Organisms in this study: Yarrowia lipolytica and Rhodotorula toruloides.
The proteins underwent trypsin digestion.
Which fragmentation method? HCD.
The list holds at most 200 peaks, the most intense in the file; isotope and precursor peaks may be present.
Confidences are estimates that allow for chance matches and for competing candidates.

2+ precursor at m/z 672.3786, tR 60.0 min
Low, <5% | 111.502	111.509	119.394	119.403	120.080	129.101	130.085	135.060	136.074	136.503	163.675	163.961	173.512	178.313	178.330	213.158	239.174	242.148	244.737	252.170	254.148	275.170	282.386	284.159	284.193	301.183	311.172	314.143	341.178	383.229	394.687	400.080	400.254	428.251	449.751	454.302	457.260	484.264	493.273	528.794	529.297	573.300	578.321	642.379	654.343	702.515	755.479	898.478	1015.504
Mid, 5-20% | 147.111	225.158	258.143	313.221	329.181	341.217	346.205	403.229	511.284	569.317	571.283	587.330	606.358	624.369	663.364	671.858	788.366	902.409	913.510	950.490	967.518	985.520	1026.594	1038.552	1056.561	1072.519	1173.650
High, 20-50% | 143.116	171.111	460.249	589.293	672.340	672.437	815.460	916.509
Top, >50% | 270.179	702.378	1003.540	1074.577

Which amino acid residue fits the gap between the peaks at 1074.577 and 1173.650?
Peak-to-peak difference 99.073; matches valine (V), residue mass 99.068.

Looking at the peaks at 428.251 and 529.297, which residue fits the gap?
Between the peaks lies a gap of 101.046, matching threonine (T), for which the residue mass is 101.048.

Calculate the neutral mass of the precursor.
Neutral mass: 1342.743 Da; formula: (m/z − 1.00728) × 2.

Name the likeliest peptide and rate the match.
* GLVASTLLEGGAQK	0.99

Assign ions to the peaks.
147.111 = y1 +K, 275.170 = y2 +Q, 346.205 = y3 +A, 403.229 = y4 +G, 460.249 = y5 +G, 589.293 = y6 +E, 702.378 = y7 +L, 815.460 = y8 +L, 916.509 = y9 +T, 1003.540 = y10 +S, 1074.577 = y11 +A, 1173.650 = y12 +V, 587.330 = y12++, 171.111 = b2 +GL, 270.179 = b3 +V, 341.217 = b4 +A, 428.251 = b5 +S, 529.297 = b6 +T, 642.379 = b7 +L, 129.101 = y1-H2O, 130.085 = y1-NH3, 258.143 = y2-NH3, 329.181 = y3-NH3, 571.283 = y6-H2O, 449.751 = y9-H2O++, 985.520 = y10-H2O, 493.273 = y10-H2O++, 1056.561 = y11-H2O, 528.794 = y11-H2O++, 578.321 = y12-H2O++, 252.170 = b3-H2O, 511.284 = b6-H2O, 624.369 = b7-H2O, 143.116 = a2, 313.221 = a4, 400.254 = a5, 663.364 = p-H2O++, 213.158 = LV internal, 314.143 = GGAQ internal

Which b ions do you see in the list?
b2, b3, b4, b5, b6 and b7.

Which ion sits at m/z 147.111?
m/z 147.111, ion y1, the last residue (K), charge 1+.

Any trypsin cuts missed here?
No missed cleavages.

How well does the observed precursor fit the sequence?
theoretical_mz=672.3801; error=-2.2 ppm.